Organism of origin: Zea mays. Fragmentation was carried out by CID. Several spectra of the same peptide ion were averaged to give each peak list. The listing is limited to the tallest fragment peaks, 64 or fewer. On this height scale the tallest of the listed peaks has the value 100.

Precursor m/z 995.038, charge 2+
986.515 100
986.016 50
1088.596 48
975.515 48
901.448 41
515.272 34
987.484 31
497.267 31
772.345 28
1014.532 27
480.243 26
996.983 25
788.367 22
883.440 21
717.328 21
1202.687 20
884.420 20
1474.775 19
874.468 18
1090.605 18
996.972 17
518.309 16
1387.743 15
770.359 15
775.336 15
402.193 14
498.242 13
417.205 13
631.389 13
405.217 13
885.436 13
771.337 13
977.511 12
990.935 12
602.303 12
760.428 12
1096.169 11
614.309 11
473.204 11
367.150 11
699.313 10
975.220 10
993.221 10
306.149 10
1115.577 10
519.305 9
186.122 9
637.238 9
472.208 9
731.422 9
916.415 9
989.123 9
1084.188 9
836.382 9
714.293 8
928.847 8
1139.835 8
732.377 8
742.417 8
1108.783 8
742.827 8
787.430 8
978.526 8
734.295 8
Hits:
1) QVSSISDALLTNEILVMR | 99%
Mods: none
Elemental formula: C85H149N23O29S
Intensity explained: 61%
Bonds covered: 12 of 17
Labelled peaks:
405.217 y3
518.309 y4
631.389 y5
760.428 y6
874.468 y7
975.515 y8
1088.596 y9
1387.743 y12
1474.775 y13
402.193 b4
515.272 b5
602.303 b6
717.328 b7
788.367 b8
901.448 b9
1014.532 b10
1115.577 b11
742.417 y6-H2O
497.267 b5-H2O
498.242 b5-NH3
699.313 b7-H2O
770.359 b8-H2O
771.337 b8-NH3
883.440 b9-H2O
884.420 b9-NH3
986.016 parent-H2O^2+
986.515 parent-NH3^2+
519.305 y4 13C
885.436 b9-NH3 13C